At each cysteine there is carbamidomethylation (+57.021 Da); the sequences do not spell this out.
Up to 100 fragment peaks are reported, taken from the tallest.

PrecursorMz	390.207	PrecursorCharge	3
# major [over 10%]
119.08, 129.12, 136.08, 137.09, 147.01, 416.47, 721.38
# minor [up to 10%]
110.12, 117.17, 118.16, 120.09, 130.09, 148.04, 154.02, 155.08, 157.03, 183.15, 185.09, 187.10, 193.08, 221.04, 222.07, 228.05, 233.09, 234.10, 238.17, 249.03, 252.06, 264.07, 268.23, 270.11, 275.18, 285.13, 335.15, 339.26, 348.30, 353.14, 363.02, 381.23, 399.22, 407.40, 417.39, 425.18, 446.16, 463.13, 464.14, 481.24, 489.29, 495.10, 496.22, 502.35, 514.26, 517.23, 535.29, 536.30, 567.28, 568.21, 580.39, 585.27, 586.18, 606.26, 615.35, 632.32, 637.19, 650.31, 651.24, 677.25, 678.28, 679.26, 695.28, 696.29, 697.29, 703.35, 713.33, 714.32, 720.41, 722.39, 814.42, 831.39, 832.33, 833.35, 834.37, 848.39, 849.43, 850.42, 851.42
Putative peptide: YGVQADR(+10.01)VDK(+8.01)
Reliability: 99%
Runners-up: none found
Modified residues: a heavy SILAC label on R7 and a heavy SILAC label on K10 | Share of listed intensity explained: 43% | Source protein: Src substrate cortactin (CTTN, Q14247)
Annotation: 155.08 y(1) | 270.11 y(2) | 535.29 y(4) | 650.31 y(5) | 721.38 y(6) | 849.43 y(7) | 221.04 b(2) | 703.35 y(6)-H2O | 831.39 y(7)-H2O | 416.47 y(7)-H2O^2 | 193.08 a(2) | 136.08 Y immonium | 536.30 y(4) isotope | 722.39 y(6) isotope | 850.42 y(7) isotope

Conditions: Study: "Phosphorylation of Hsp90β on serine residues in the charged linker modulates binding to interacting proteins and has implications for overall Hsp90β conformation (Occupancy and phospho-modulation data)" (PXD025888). The sample derives from Homo sapiens. MS/MS acquired on Orbitrap Fusion. Fragment tolerance: 0.5 m/z.